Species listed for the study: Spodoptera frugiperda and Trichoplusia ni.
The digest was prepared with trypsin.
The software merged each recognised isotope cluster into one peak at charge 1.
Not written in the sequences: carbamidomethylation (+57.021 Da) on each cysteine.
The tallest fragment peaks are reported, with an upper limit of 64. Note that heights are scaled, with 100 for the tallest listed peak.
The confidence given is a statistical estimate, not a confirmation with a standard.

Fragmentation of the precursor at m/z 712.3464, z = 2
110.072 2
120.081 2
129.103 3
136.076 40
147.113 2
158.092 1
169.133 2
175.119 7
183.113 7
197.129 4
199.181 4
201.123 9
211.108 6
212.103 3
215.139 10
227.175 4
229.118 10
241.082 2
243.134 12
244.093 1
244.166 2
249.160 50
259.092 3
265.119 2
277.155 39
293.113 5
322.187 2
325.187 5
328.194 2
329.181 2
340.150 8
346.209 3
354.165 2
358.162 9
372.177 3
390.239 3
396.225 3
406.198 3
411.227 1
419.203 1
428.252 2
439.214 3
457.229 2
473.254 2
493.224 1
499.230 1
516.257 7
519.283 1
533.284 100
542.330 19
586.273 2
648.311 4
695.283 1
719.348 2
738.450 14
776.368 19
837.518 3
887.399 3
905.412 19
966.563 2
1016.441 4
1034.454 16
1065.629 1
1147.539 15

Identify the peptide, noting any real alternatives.
1) YLLEEGADPNFR (confidence 0.99)

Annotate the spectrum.
* 533.284 = y4
* 249.160 = a2
* 136.076 = immonium Y
* 277.155 = b2
* 905.412 = y8
* 1034.454 = y9
* 1147.539 = y10
* 243.134 = internal LE
* 215.139 = internal LE-CO
* 516.257 = y4-NH3
* 175.119 = y1
* 199.181 = internal LL-CO
* 1016.441 = y9-H2O
* 227.175 = internal LL
* 887.399 = y8-H2O
* 390.239 = b3
* 259.092 = internal EE
* 212.103 = internal PN
* 372.177 = internal LEE
* 719.348 = y6
* 322.187 = y2
* 120.081 = immonium F
* 241.082 = internal EE-H2O
* 354.165 = internal LEE-H2O
* 519.283 = b4
* 419.203 = y3-NH3
* 158.092 = y1-NH3
* 244.093 = internal GAD

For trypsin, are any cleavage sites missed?
Missed sites: 0.

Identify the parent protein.
SFRICE_028880 (SFRICE_028880, A0A2H1V2H2, Spodoptera frugiperda), residues 95 to 106 (not unique: other genes encoding it, 2).

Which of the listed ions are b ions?
b2, b3 and b4.